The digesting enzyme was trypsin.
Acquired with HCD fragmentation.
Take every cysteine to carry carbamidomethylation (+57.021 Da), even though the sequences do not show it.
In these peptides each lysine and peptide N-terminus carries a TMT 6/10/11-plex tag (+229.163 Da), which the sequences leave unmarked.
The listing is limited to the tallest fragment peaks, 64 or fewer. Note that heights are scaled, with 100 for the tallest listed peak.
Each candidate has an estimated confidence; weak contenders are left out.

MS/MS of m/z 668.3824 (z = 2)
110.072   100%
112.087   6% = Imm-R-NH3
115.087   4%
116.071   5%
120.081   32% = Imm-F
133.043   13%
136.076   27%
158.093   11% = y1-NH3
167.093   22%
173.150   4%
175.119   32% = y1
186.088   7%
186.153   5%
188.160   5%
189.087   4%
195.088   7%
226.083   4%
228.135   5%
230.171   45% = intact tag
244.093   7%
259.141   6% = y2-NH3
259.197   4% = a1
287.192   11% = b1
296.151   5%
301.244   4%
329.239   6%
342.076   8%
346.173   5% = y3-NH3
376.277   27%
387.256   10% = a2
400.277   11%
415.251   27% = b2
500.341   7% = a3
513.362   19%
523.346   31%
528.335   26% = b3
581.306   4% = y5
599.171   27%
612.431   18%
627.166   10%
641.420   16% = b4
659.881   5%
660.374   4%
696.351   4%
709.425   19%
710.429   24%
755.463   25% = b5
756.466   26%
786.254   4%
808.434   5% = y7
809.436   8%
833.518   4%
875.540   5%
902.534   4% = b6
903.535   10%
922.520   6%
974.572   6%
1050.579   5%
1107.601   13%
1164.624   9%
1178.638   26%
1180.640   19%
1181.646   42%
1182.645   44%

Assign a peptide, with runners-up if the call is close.
GQILNFASTR, firm

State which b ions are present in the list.
b1, b2, b3, b4, b5 and b6.

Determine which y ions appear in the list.
y1, y5 and y7.

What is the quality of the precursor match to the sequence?
Since the calculated m/z is 668.3827, the error works out to -0.5 ppm.